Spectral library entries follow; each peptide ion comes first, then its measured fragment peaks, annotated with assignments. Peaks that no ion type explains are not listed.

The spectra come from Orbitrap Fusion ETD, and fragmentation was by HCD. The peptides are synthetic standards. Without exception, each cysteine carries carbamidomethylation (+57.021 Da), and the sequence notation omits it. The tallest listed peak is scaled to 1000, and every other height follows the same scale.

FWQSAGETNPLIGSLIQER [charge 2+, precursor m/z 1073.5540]
802.4437 (1000) y7
1125.6578 (837) y10
1340.7692 (389) y12
1526.8169 (312) y14
381.2508 (291) int PLIG
334.1551 (288) b2
915.5241 (284) y8
1239.6885 (256) y11
306.1581 (247) a2
432.2196 (222) y3
175.1180 (211) y1
120.0806 (114) Imm-F
1126.6785 (103) y10 13C
462.2147 (102) b3
745.4164 (91) y6
101.0710 (89) Imm-Q
1527.8007 (88) y14 13C
545.3044 (87) y4
159.0912 (86) Imm-W
315.1415 (84) int WQ
1684.8668 (78) y16
1597.8474 (77) y15
Conf.: 0.99

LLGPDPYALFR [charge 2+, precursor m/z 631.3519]
766.4230 (1000) y6
1035.5226 (673) y9
199.1799 (423) a2
270.1075 (274) int GPD
383.7152 (234) y6++
518.2652 (231) y9++
881.4484 (190) y7
227.1744 (177) b2
489.7544 (173) y8++
120.0805 (146) Imm-F
978.5005 (137) y8
213.0865 (111) int PD
506.3091 (77) y4
155.0811 (76) int GP
127.0867 (73) int GP-CO
669.3640 (72) y5
574.8086 (70) y10++
284.1949 (61) b3
435.2703 (60) y3
322.1869 (43) y2
175.1189 (43) y1
136.0754 (41) Imm-Y
383.1926 (40) int LGPD
1148.6119 (37) y10
185.1278 (36) int AL
509.2632 (35) y9-H2O++
157.1335 (30) int AL-CO
441.2273 (30) y7++
Conf.: 0.99

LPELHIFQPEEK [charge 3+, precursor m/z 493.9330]
683.8524 (1000) y11++
456.2371 (569) y11+++
502.2507 (483) y4
120.0808 (377) Imm-F
777.3752 (323) y6
590.3296 (240) b5
227.1024 (230) int PE
477.2469 (223) int PELH
129.1022 (207) y1-H2O
147.1129 (207) y1
890.4621 (185) y7
110.0713 (167) Imm-H
514.2626 (160) y8++
276.1580 (146) y2
570.8050 (140) y9++
1027.5206 (124) y8
635.3241 (116) y10++
251.1494 (113) int LH
258.1441 (110) y2-H2O
183.1496 (101) a2
199.1078 (101) int PE-CO
613.2830 (90) y5-NH3
737.3961 (87) int PELHIF
356.1433 (84) int PEE
626.3190 (80) y10-H2O++
130.0854 (80) y1-NH3
340.1859 (73) b3
630.3095 (65) y5
295.6684 (63) b5++
Conf.: 0.99